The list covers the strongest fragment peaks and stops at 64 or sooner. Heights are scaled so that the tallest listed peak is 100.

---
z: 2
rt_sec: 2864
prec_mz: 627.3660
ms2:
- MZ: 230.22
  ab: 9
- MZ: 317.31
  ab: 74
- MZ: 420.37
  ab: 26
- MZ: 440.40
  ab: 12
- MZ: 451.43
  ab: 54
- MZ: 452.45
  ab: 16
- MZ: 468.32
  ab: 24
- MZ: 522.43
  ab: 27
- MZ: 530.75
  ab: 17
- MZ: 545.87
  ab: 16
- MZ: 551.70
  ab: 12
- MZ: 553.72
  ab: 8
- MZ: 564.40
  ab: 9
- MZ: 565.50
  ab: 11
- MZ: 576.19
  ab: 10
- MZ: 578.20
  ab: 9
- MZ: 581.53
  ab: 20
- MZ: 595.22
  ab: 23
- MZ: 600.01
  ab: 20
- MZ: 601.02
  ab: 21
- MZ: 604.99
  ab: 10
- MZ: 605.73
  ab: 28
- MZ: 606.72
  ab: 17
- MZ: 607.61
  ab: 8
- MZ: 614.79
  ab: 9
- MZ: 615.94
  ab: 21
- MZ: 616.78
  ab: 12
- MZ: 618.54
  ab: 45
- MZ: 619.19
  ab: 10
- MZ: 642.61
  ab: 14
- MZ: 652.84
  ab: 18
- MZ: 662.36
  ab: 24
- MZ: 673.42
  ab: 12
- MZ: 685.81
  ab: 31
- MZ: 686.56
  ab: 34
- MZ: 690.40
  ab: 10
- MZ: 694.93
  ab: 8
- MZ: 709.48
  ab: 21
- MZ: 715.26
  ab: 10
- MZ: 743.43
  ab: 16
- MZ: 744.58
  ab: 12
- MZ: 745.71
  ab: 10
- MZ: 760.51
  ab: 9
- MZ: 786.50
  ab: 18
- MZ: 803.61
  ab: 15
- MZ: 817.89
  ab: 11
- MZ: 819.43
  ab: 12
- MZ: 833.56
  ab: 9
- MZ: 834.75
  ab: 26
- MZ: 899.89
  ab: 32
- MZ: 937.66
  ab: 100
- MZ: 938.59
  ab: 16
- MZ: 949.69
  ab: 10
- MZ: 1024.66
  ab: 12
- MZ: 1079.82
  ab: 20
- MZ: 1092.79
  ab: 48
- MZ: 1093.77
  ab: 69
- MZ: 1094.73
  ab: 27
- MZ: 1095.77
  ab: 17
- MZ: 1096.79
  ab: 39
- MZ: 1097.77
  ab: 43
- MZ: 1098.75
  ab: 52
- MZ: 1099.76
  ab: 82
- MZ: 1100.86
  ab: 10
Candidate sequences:
* [TMTpro]-YLQLDAAR | highly likely
Modified residues: a TMTpro tag on the N-terminus; Calculated monoisotopic mass: 1252.7100 Da; Mass error: +5.9 ppm; Intensity explained: 25%; Bonds covered: 5 of 7; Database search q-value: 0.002; Source protein: E3 ubiquitin-protein ligase RNF31 (RNF31, Q96EP0); Residues: 48-55; Protein's organism: Homo sapiens; Residues the ladder does not order: L4-D5
Assigned peaks: 317.31 y3; 440.40 a1; 468.32 b1; 581.53 b2; 618.54 p-H2O²⁺; 673.42 y6; 709.48 b3; 786.50 y7; 937.66 b5; 938.59 b5 iso1; 1079.82 b7

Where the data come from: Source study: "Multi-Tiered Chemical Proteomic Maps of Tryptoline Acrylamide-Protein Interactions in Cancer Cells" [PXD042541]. The sample was taken from Homo sapiens. Conditions of this sample: strain: Ramos; material: cells. Proteins were subjected to digestion with trypsin. MS2 fragmentation method: CID. Fragments were measured at unit resolution, so match them within 0.5 m/z.